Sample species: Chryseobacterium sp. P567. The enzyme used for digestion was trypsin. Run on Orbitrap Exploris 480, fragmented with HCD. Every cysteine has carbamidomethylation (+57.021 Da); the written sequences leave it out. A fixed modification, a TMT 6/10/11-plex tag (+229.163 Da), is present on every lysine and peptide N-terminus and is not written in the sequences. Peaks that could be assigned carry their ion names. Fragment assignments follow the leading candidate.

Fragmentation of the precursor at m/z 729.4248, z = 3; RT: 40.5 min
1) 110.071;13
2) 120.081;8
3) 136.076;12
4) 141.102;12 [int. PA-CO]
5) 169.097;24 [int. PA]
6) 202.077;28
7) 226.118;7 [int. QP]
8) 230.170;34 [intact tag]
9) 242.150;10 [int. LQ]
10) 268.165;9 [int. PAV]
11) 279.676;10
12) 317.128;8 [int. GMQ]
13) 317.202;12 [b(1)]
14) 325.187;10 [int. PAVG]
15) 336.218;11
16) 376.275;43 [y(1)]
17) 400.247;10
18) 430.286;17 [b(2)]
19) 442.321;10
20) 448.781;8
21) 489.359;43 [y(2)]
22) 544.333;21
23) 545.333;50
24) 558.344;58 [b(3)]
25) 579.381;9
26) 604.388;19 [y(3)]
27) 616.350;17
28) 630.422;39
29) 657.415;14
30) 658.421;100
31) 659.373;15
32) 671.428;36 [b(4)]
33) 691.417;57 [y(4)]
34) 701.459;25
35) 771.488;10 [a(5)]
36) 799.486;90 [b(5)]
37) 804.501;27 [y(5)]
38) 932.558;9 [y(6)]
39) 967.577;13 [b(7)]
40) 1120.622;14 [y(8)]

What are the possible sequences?
- SLQLQPAVGMQLSDLK [99%]

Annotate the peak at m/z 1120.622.
The peak at m/z 1120.622 belongs to y(8), i.e. the last 8 residues (GMQLSDLK), charge 1+.